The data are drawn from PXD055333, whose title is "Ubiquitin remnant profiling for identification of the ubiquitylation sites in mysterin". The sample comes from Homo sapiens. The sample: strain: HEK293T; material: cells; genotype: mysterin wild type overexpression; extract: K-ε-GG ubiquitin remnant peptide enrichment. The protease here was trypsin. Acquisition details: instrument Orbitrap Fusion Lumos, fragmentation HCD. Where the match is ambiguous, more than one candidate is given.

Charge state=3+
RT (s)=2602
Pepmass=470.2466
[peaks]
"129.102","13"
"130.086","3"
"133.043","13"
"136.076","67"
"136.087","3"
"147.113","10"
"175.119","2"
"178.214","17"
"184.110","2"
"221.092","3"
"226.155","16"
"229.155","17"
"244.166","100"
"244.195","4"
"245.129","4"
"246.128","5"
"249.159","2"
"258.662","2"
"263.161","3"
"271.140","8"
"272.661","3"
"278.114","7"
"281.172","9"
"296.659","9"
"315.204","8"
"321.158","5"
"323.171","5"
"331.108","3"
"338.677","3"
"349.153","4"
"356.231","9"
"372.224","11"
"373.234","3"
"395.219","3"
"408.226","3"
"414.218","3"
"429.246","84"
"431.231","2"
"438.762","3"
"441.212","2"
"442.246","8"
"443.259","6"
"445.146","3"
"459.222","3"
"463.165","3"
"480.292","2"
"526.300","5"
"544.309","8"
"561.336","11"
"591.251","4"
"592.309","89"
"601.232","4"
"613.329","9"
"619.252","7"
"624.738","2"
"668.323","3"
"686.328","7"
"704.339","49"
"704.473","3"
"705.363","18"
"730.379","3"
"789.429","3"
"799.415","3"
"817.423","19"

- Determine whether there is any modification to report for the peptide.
  Yes, namely a diglycine remnant of ubiquitin on K2 and carbamidomethylation on C5.

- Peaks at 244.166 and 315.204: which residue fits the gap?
  A gap of 71.038 fits alanine (A), residue mass 71.037.

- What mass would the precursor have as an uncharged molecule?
  1407.718 Da, obtained as 3 × (m/z − 1.00728).

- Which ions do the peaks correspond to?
  y2 244.166, y6 592.309, y5 429.246, Imm-Y 136.076, b5 704.339, b6 817.423, y2-18 226.155, y1-18 129.102, Imm-C(cam) 133.043, y4 372.224, y1 147.113, b2 356.231, y6^2 296.659, b4 544.309, y3 315.204, b5-18 686.328, int. YGG 278.114, b3 443.259, b4-18 526.300, int. YGGA 349.153, a6 789.429, int. YG 221.092, b4^2 272.661, b6-18 799.415, y1-17 130.086

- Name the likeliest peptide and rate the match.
  LK(gg)STC(cam)IYGGAPK (very strong)

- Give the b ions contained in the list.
  b2, b3, b4, b5 and b6.